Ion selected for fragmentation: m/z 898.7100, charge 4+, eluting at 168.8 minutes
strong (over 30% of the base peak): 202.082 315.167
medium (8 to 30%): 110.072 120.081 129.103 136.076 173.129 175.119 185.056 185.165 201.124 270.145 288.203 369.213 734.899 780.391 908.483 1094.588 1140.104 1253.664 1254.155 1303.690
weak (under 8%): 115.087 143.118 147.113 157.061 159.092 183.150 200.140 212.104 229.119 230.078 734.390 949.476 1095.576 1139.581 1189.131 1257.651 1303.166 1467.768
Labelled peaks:
imm F	120.08
imm Y	136.08
y(1)	175.12
b(2)-NH3	185.06
internal VE-CO	201.12
b(2)	202.08
internal PN	212.10
internal VE	229.12
internal DN	230.08
y(2)	288.20
b(3)	315.17
y(12)²⁺	734.39
y(6)	780.39
y(7)	908.48
y(9)	1094.59
y(20)²⁺	1189.13
y(21)²⁺	1253.66
y(21)²⁺ M+1	1254.16
y(10)	1257.65
Peptide candidates:
- SNLVDNTNQVEVLQRDPNSPLYSVKSFEELR isolated at M+1	fairly high, 90%
Elemental formula: C155H248N44O54 | Calculated monoisotopic mass: 3589.8013 Da | Share of listed intensity explained: 65% | Cleavages seen: 11 of 30 | Order taken from the database: S1-N2, V4-V10, V12-S19, P20-L21, S23-V24, S26-E29

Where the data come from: Taxonomy: Homo sapiens. Sample conditions: material: peripheral blood mononuclear cells; treatment: inflammatory stimulation; extract: cytoplasmic protein fraction; method: Q Exactive, shotgun LC-MS/MS. Protease: trypsin. The fragments were produced by HCD.